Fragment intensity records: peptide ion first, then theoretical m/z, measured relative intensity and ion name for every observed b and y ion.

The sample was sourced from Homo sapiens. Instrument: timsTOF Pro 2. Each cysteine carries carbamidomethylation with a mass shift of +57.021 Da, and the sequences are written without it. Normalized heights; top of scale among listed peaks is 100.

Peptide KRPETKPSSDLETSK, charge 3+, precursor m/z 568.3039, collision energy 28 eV
370.724	30 <b6++>,
482.235	86 <y9++>,
506.283	57 <b9++>,
511.299	68 <b4>,
596.806	100 <y11++>,
612.346	70 <b5>,
735.383	30 <b13++>,
740.441	24 <b6>,
778.899	78 <b14++>,
779.378	10 <y7>,
787.905	67 <y14++>,
866.410	19 <y8>,
924.526	41 <b8>,
963.463	76 <y9>

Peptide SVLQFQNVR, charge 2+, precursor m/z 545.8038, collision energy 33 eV
300.192	35 <b3>,
388.230	19 <y3>,
516.289	56 <y4>,
575.319	29 <b5>,
663.357	100 <y5>,
791.416	96 <y6>,
904.500	37 <y7>,
1003.568	25 <y8>

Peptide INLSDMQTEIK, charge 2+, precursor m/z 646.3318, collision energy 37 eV
389.239	14 <y3>,
749.386	70 <y6>,
864.413	69 <y7>,
903.424	100 <b8>,
951.445	56 <y8>,
1064.529	99 <y9>,
1178.572	78 <y10>